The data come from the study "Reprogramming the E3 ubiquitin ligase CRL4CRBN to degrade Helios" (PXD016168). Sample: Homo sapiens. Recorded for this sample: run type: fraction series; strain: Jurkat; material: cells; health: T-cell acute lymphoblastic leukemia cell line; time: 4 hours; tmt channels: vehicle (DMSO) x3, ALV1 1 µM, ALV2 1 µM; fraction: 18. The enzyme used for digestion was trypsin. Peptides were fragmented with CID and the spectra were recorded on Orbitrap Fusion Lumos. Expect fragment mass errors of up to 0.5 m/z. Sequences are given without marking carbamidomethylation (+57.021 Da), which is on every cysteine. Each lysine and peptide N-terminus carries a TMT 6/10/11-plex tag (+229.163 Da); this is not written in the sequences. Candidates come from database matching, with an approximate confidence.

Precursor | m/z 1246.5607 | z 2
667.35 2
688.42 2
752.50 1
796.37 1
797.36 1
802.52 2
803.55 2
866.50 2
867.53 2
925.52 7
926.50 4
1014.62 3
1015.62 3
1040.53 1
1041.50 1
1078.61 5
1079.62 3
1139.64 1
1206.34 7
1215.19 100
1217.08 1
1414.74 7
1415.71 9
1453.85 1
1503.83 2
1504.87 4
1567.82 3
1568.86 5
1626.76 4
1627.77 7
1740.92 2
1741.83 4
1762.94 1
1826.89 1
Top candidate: VM(+15.99)FENPDFQVDEESEEFR - 90%
Molecular formula: C106[13C]4H159N24[15N]O39S | Monoisotopic mass: 2491.1052 Da | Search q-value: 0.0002 | Protein: Nucleolar protein 10 (NOL10, Q9BSC4) | Protein positions: 487-504
Interpreted peaks:
| m/z | ion |
|---|---|
| 667.35 | y5 |
| 752.50 | b4 |
| 866.50 | b5 |
| 867.53 | b5 13C |
| 925.52 | y7 |
| 1040.53 | y8 |
| 1078.61 | b7 |
| 1079.62 | b7 13C |
| 1414.74 | y11 |
| 1567.82 | b11 |
| 1626.76 | y13 |